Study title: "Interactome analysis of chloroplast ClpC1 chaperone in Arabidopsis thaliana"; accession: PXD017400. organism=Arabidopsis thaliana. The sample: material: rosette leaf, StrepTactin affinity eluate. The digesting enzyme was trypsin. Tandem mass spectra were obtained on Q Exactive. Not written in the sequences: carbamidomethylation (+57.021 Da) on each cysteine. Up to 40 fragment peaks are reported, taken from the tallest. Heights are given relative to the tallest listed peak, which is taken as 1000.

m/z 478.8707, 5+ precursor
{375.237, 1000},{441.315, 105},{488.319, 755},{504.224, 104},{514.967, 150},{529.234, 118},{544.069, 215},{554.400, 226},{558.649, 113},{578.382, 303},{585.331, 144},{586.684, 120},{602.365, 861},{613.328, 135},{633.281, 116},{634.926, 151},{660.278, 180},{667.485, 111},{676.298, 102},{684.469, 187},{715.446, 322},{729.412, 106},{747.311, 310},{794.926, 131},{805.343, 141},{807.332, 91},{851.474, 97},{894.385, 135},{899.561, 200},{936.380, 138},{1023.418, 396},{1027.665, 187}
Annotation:
- 375.237: y3 +SLR
- 488.319: y4 +L
- 602.365: y5 +N
- 715.446: y6 +L
- 899.561: y8 +AI
- 1027.665: y9 +K
- 578.382: y10^2+ +K
- 634.926: y11^2+ +I
- 684.469: y12^2+ +V
- 586.684: y16^3+
- 504.224: b4
- 747.311: b7 +EGG
- 894.385: b8 +F
- 1023.418: b9 +E
- 585.331: y5-NH3
Match: SMREEGGFEVIKKAILNLSLR
Probability correct: 99%
Mods: none | Formula: C105H180N30O31S | Calculated mass: 2389.3152 Da | Precursor mass error: +0.8 ppm | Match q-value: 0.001 | Order not fixed by the main ion series: S1-E4, A14-I15, S19-R21